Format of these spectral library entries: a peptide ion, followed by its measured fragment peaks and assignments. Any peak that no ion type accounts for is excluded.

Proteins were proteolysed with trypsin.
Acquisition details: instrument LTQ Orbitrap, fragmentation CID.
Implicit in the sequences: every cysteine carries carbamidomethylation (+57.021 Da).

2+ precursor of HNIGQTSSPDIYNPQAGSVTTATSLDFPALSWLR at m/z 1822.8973
  989.5514 100.0 "y8"
  1427.6462 21.6 "b13"
  1037.4592 16.6 "b10"
  842.4847 12.2 "y7"
  1678.8689 10.8 "y15"
  1313.6063 9.9 "b12"
  1405.7394 9.8 "y12"
  1921.9884 9.0 "y18"
  1104.5780 8.8 "y9"
  1723.7914 7.9 "b16"
  1304.6915 7.8 "y11"
  1754.8646 6.7 "y33²⁺ iso1"
  1476.7756 6.3 "y13"
  1150.5426 6.1 "b11"
  1577.8225 6.1 "y14"
  1410.6249 5.2 "b13-NH3"
  1993.0225 5.1 "y19"
  971.5416 4.7 "y8-H2O"
  1864.9639 4.6 "y17"
  1653.7604 4.4 "b15 iso1"
  1777.9421 3.8 "y16"
  1966.9091 3.8 "b19"
  1217.6619 3.5 "y10"
  1652.7568 3.4 "b15"
  1780.8177 3.3 "b17"
  825.3798 3.3 "b8"
  1409.6371 3.0 "b13-H2O"
  1295.5988 2.5 "b12-H2O"
  807.3720 2.3 "b8-H2O"
  1019.4485 2.2 "b10-H2O"
  1904.9749 2.1 "y18-NH3"
  674.3969 2.0 "y5"
  972.5195 1.9 "y8-NH3"
  1697.3309 1.8 "y32²⁺"
  1948.8961 1.8 "b19-H2O"
  1660.8567 1.7 "y15-H2O"
  1754.3673 1.7 "y33²⁺"
  651.3181 1.6 "b6"
  1706.7759 1.5 "b16-NH3"
  1640.8042 1.4 "y31²⁺"
Conf.: 0.99

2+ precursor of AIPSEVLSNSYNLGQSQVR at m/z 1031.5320
  939.9695 100.0 "y17²⁺ iso1"
  674.3568 91.3 "y6"
  939.4685 77.4 "y17²⁺"
  489.2773 43.2 "y4"
  901.4827 32.3 "y8"
  1388.7013 26.7 "b13"
  930.9590 25.3 "y17-NH3²⁺"
  1352.6504 24.1 "y12"
  787.4404 23.8 "y7"
  1151.5768 18.4 "y10"
  1573.7798 15.6 "b15"
  1064.5449 15.6 "y9"
  1265.6194 13.1 "y11"
  617.3357 12.6 "y5"
  710.4073 12.4 "b7"
  597.3234 12.3 "b6"
  1371.6771 11.4 "b13-NH3"
  930.4636 9.9 "y17-H2O²⁺"
  1466.7361 9.4 "y13 iso1"
  1465.7341 9.1 "y13"
  1275.6174 8.6 "b12"
  998.5127 8.0 "b10"
  1161.5748 7.7 "b11"
  1887.9341 6.3 "b18"
  797.4386 5.9 "b8"
  1556.7555 5.2 "b15-NH3"
  911.4810 4.7 "b9"
  1335.6274 4.7 "y12-NH3"
  402.2458 4.5 "y3"
  1370.6906 4.4 "b13-H2O"
  1446.7240 4.2 "b14 iso1"
  526.2861 4.0 "internal PSEVL"
  1445.7229 4.0 "b14"
  1788.8676 3.5 "b17"
  1143.5654 3.5 "b11-H2O"
  657.3301 3.3 "y6-NH3"
  1870.9163 3.2 "b18-NH3"
  1248.5922 3.1 "y11-NH3"
  1660.8102 3.0 "b16"
  1258.5895 3.0 "b12-NH3"
  1565.8031 2.9 "y14 iso1"
  413.2029 2.9 "internal PSEV"
  1144.5538 2.8 "b11-NH3"
  579.3126 2.7 "b6-H2O"
  1564.8026 2.6 "y14"
  656.3460 2.6 "y6-H2O"
  1428.6960 2.4 "b14-NH3"
  692.3965 2.2 "b7-H2O"
  779.4289 2.2 "b8-H2O"
  894.4518 2.2 "b9-NH3"
  1448.7114 2.1 "y13-NH3"
  980.5029 2.0 "b10-H2O"
  1334.6384 1.9 "y12-H2O"
  981.4793 1.8 "b10-NH3"
  1771.8446 1.7 "b17-NH3"
  884.4536 1.7 "y8-NH3"
Conf.: 0.99